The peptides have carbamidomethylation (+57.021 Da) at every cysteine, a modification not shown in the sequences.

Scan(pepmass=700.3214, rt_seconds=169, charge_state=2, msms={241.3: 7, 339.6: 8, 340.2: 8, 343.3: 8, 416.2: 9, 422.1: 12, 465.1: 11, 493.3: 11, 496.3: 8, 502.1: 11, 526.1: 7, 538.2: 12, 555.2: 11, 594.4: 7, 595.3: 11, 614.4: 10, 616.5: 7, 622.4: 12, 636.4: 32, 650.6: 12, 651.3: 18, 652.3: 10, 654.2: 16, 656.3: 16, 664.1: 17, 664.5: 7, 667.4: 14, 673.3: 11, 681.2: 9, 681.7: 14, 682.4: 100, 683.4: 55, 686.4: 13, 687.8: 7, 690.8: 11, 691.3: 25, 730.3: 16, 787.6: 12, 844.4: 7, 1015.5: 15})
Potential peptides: {"VGGGGGGGGGGGGGGGGGGVR": "90%"}
Elemental formula: C52H86N24O22 | Calculated monoisotopic mass: 1398.6349 Da | Share of listed intensity explained: 26% | Bonds covered: 8 of 20 | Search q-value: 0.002 | Measured neutral mass: 1398.628 Da
Annotation:
- y6, 502.1
- y8, 616.5
- y9, 673.3
- y10, 730.3
- y11, 787.6
- y12, 844.4
- y15, 1015.5
- y19^2, 622.4
- y9-17, 656.3
- b9-18, 538.2
- b10-18, 595.3
- prec-18^2, 691.3

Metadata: Species of origin: Prymnesium parvum. Sample details: strain: 12B1; material: lyophilized cell pellet; extract: tryptic peptides (urea/SDS lysate). The enzyme used for digestion was trypsin. Instrument = Orbitrap Fusion; fragmentation = CID. Fragment m/z values are accurate only to about 0.5.